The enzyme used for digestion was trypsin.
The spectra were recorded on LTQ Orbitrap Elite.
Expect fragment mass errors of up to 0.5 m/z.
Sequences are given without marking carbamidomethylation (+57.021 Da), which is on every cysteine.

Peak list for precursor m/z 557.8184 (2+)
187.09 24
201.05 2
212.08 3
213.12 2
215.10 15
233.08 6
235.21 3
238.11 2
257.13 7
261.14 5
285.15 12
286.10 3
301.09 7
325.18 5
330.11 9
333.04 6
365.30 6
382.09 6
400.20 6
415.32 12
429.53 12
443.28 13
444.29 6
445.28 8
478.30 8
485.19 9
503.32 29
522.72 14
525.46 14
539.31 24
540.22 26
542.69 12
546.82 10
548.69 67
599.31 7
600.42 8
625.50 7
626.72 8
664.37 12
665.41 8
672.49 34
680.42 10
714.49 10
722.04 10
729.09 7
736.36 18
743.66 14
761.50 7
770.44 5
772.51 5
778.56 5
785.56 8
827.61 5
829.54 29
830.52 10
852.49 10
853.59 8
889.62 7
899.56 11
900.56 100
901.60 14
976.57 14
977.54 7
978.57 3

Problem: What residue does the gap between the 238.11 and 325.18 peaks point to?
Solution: Measured gap 87.07 versus residue mass 87.03: a match to serine (S).

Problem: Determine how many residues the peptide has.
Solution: 10 residues long.

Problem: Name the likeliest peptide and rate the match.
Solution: {"TIDIFSLSSK[+4.0251]": 0.99}

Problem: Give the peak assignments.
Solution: y2 at 238.11; y3 at 325.18; y5 at 525.46; y6 at 672.49; y7 at 785.56; y8 at 900.56; b2 at 215.10; b3 at 330.11; b4 at 443.28; b7-18 at 772.51; a2 at 187.09; a4 at 415.32; p-18(2+) at 548.69; y8 13C at 901.60